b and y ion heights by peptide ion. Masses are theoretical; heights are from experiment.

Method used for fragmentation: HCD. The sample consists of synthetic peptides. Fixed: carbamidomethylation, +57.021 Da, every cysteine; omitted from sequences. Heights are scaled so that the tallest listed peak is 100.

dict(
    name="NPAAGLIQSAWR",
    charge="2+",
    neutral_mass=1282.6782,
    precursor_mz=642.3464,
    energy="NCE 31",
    mz=[175.119, 212.103, 283.140, 354.177, 361.198, 411.199, 432.235, 519.267, 524.283, 585.325, 637.367, 647.326, 760.410, 873.494, 930.516, 1001.553, 1072.590],
    intensity=[10, 59, 35, 14, 6, 8, 5, 17, 7, 20, 2, 38, 50, 17, 100, 96, 30],
    assignment=["y1", "b2", "b3", "b4", "y2", "b5", "y3", "y4", "b6", "y11²⁺", "b7", "y5", "y6", "y7", "y8", "y9", "y10"]
)

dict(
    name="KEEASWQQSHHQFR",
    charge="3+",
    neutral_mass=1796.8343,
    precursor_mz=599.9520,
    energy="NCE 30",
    mz=[175.119, 258.145, 294.156, 322.187, 362.686, 406.202, 450.246, 534.260, 545.257, 587.305, 627.300, 670.816, 706.334, 724.364, 770.856, 811.396, 835.377, 939.454],
    intensity=[23, 9, 8, 11, 15, 8, 23, 11, 8, 51, 11, 35, 35, 22, 88, 25, 100, 18],
    assignment=["y1", "b2", "y4²⁺", "y2", "y5²⁺", "y6²⁺", "y3", "y8²⁺", "b5", "y4", "y9²⁺", "y10²⁺", "y11²⁺", "y5", "y12²⁺", "y6", "y13²⁺", "y7"]
)

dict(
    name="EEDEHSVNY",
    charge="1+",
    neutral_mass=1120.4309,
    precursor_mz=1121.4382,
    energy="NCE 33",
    mz=[296.124, 374.119, 503.162, 619.283, 640.221, 727.253, 826.321, 940.364],
    intensity=[8, 9, 9, 31, 99, 100, 26, 23],
    assignment=["y2", "b3", "b4", "y5", "b5", "b6", "b7", "b8"]
)

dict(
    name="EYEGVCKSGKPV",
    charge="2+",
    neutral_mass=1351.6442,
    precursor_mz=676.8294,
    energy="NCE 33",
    mz=[215.139, 293.113, 388.210, 466.255, 479.177, 487.287, 530.776, 612.308, 615.382, 618.290, 775.413, 931.503, 953.403, 1010.425, 1060.546, 1138.520],
    intensity=[100, 12, 3, 5, 2, 3, 4, 4, 4, 3, 16, 19, 4, 3, 11, 16],
    assignment=["y2", "b2", "y7²⁺", "y9²⁺", "b4", "y5", "y10²⁺", "y11²⁺", "y6", "b11²⁺", "y7", "y9", "b8", "b9", "y10", "b10"]
)

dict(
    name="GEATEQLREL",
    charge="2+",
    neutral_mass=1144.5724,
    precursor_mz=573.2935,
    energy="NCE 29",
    mz=[132.102, 187.071, 258.108, 261.145, 329.698, 359.156, 394.219, 417.246, 443.225, 444.743, 480.261, 488.199, 507.746, 530.330, 616.257, 658.388, 729.341, 787.431, 885.442, 888.479, 959.516, 1014.485],
    intensity=[5, 100, 34, 4, 1, 17, 3, 40, 2, 8, 7, 3, 2, 32, 2, 40, 1, 41, 7, 39, 32, 3],
    assignment=["y1", "b2", "b3", "y2", "y5²⁺", "b4", "y6²⁺", "y3", "b8²⁺", "y7²⁺", "y8²⁺", "b5", "b9²⁺", "y4", "b6", "y5", "b7", "y6", "b8", "y7", "y8", "b9"]
)

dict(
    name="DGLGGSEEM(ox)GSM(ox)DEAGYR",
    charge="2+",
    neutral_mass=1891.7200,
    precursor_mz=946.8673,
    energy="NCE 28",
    mz=[173.056, 175.119, 286.140, 338.182, 343.161, 395.204, 400.183, 466.241, 487.215, 574.721, 595.283, 616.257, 639.242, 703.764, 710.310, 745.300, 747.280, 775.790, 804.301, 857.346, 860.843, 889.354, 892.335, 944.378, 949.357, 1001.399, 1036.389, 1148.435, 1183.424, 1277.477, 1298.451, 1406.520, 1427.494, 1493.552, 1550.573, 1607.595],
    intensity=[2, 33, 16, 16, 13, 67, 12, 50, 12, 6, 27, 11, 6, 6, 31, 26, 11, 22, 92, 29, 32, 12, 19, 22, 5, 100, 4, 56, 2, 39, 4, 19, 4, 9, 6, 5],
    assignment=["b2", "y1", "b3", "y2", "b4", "y3", "b5", "y4", "b6", "y10²⁺", "y5", "b7", "y11²⁺", "y12²⁺", "y6", "b8", "y13²⁺", "y14²⁺", "y15²⁺", "y7", "y16²⁺", "y17²⁺", "b9", "y8", "b10", "y9", "b11", "y10", "b12", "y11", "b13", "y12", "b14", "y13", "y14", "y15"]
)

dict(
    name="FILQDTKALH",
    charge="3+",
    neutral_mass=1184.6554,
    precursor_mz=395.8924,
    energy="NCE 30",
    mz=[156.077, 234.650, 261.160, 269.161, 285.174, 340.198, 406.717, 463.259, 468.293, 519.801, 569.341, 684.367, 812.426],
    intensity=[100, 6, 27, 25, 27, 33, 45, 75, 12, 13, 26, 88, 28],
    assignment=["y1", "y4²⁺", "b2", "y2", "y5²⁺", "y3", "y7²⁺", "y8²⁺", "y4", "y9²⁺", "y5", "y6", "y7"]
)

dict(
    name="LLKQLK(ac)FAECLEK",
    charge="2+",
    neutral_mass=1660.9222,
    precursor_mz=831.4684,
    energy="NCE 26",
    mz=[147.113, 483.329, 549.270, 596.413, 678.313, 718.384, 749.350, 774.926, 896.418, 1066.524, 1179.608, 1273.697, 1307.666],
    intensity=[5, 10, 9, 7, 7, 100, 21, 11, 31, 38, 31, 6, 40],
    assignment=["y1", "b4", "y4", "b5", "y5", "y11²⁺", "y6", "y12²⁺", "y7", "y8", "y9", "b10", "y10"]
)

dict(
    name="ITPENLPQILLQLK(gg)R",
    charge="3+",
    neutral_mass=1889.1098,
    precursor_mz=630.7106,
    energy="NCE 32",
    mz=[175.119, 215.139, 329.703, 386.245, 417.257, 442.787, 530.341, 555.277, 611.885, 658.399, 668.361, 771.484, 838.496, 884.568, 893.473, 997.652, 1006.557, 1119.641, 1125.710, 1222.763, 1335.847],
    intensity=[17, 40, 4, 9, 18, 6, 36, 3, 21, 83, 4, 100, 45, 51, 10, 16, 5, 3, 5, 77, 3],
    assignment=["y1", "b2", "y4²⁺", "y5²⁺", "y2", "y6²⁺", "y3", "b5", "y9²⁺", "y4", "b6", "y5", "y13²⁺", "y6", "b8", "y7", "b9", "b10", "y8", "y9", "y10"]
)